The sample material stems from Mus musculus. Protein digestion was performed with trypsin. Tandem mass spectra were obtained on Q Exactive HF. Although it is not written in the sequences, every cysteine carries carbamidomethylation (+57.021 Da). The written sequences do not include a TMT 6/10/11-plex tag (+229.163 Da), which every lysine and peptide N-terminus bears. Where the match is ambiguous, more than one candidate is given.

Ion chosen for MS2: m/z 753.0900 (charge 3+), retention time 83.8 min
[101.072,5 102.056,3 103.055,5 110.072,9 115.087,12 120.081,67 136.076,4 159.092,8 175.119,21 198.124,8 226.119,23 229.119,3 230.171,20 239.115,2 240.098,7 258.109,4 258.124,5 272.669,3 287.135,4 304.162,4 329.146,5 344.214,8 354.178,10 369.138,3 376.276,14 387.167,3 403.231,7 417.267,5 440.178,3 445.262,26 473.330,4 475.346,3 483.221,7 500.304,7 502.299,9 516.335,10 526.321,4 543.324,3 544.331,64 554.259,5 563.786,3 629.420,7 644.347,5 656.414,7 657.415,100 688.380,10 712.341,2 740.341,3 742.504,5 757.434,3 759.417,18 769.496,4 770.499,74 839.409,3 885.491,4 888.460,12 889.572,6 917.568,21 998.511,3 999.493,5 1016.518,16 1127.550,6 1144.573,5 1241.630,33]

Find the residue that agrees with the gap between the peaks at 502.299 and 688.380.
Spacing 186.081 -> tryptophan (W), residue mass 186.079.

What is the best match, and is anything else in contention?
- NTVILFVPQQEAWVVER, probability 99%

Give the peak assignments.
101.072 is imm. Q, 102.056 is imm. E, 120.081 is imm. F, 159.092 is imm. W, 175.119 is y1, 198.124 is PQ-CO internal, 226.119 is PQ internal, 229.119 is VE internal, 230.171 is intact tag, 240.098 is QE-H2O internal, 258.109 is QE internal, 258.124 is AW internal, 287.135 is y2-NH3, 304.162 is y2, 329.146 is QEA internal, 344.214 is b1, 354.178 is PQQ internal, 387.167 is EAW internal, 403.231 is y3, 417.267 is a2, 445.262 is b2, 483.221 is PQQE internal, 502.299 is y4, 516.335 is a3, 526.321 is b3-H2O, 544.331 is b3, 554.259 is PQQEA internal, 563.786 is y9-H2O^2+, 629.420 is a4, 657.415 is b4, 688.380 is y5, 740.341 is PQQEAW internal, 742.504 is a5, 759.417 is y6, 770.499 is b5, 888.460 is y7, 889.572 is a6, 917.568 is b6, 998.511 is y8-H2O, 999.493 is y8-NH3, 1016.518 is y8, 1127.550 is y9-NH3, 1144.573 is y9, 1241.630 is y10

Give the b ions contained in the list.
b1, b2, b3, b4, b5 and b6.

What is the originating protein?
Stomatin-like protein 2, mitochondrial (Stoml2, Q99JB2), residues 35 to 51.